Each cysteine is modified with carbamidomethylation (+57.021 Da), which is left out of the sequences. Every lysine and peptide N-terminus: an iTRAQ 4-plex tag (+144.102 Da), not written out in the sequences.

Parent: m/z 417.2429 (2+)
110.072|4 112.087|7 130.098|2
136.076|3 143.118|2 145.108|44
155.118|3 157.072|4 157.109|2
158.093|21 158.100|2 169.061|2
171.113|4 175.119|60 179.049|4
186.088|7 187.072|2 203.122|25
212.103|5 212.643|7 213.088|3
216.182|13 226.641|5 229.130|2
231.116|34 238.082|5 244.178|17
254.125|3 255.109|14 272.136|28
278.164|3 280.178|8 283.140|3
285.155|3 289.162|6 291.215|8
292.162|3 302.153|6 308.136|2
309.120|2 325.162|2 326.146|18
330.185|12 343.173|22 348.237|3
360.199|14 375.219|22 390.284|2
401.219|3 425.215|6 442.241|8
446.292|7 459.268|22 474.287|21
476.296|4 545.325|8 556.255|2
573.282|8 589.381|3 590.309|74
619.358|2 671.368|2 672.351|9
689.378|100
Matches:
  VMVAGGR, 0.95
Chemical formula: C32[13C]3H64N11[15N]O9S
Calculated mass: 832.4711 Da
Explained intensity: 65%
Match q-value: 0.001
Annotated peaks:
590.309: y6
175.119: y1
145.108: tag ion
231.116: internal MV
272.136: y3-NH3
203.122: internal MV-CO
459.268: y5
375.219: b2
343.173: y4-NH3
474.287: b3
158.093: y1-NH3
244.178: b1
360.199: y4
216.182: a1
573.282: y6-NH3
442.241: y5-NH3
545.325: b4
446.292: a3
186.088: internal AGG
112.087: imm(R-NH3)
289.162: y3
302.153: internal MVA
171.113: internal VA
285.155: internal VAGG
157.109: y1-H2O
143.118: internal VA-CO

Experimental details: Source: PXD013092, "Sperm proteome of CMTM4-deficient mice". This one is from Mus musculus. The sample: material: sperm; itraq mix: Cmtm4 knockout and wild type. The peptides come from proteins digested with trypsin. The experiment used Q Exactive as its mass spectrometer.